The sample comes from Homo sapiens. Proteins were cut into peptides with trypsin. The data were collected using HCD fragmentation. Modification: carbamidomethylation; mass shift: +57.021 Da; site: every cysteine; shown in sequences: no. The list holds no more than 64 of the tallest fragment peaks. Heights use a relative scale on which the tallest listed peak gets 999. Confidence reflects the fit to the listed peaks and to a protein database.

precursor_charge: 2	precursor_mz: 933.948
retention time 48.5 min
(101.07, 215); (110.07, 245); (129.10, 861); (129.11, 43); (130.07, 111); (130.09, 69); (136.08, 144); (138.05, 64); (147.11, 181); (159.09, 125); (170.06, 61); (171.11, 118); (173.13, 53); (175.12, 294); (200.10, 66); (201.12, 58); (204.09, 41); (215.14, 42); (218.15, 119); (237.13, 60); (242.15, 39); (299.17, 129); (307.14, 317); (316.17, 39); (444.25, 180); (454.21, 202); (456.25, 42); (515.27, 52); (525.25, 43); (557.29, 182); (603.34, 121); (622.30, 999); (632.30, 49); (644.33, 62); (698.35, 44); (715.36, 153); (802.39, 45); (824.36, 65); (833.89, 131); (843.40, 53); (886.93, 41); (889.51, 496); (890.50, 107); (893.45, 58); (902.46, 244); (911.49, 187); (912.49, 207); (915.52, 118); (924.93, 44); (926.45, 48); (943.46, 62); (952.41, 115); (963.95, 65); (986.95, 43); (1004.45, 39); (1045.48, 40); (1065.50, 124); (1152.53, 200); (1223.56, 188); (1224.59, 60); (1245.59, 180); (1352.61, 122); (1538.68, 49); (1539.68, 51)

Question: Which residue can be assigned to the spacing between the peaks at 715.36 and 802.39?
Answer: The spacing comes out at 87.03. That corresponds to serine (S), residue mass 87.03.

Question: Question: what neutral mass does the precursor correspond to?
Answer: M = (m/z − 1.00728) × 2 = 1865.881 Da.

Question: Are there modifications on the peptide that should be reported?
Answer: Nope.

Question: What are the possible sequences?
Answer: SLKDAEASLQSDPAFCK (prob. 0.99)

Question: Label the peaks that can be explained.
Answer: y5 622.30, y1-H2O 129.10, y2 307.14, immonium Q 101.07, y3 454.21, y10 1152.53, y11 1223.56, y1 147.11, b12 1245.59, b4 444.25, b7 715.36, y15²⁺ 833.89, y9 1065.50, y12 1352.61, y8 952.41, y1-NH3 130.09, y7 824.36, b6 644.33, b2 201.12, a2 173.13, y14 isotope 1539.68, y14 1538.68, b8 802.39, precursor-H2O²⁺ 924.93, b14-H2O²⁺ 698.35, y4 525.25, internal-LQ 242.15, internal-PAF 316.17

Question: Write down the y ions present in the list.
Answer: y1, y2, y3, y4, y5, y7, y8, y9, y10, y11, y12, y14 and y15.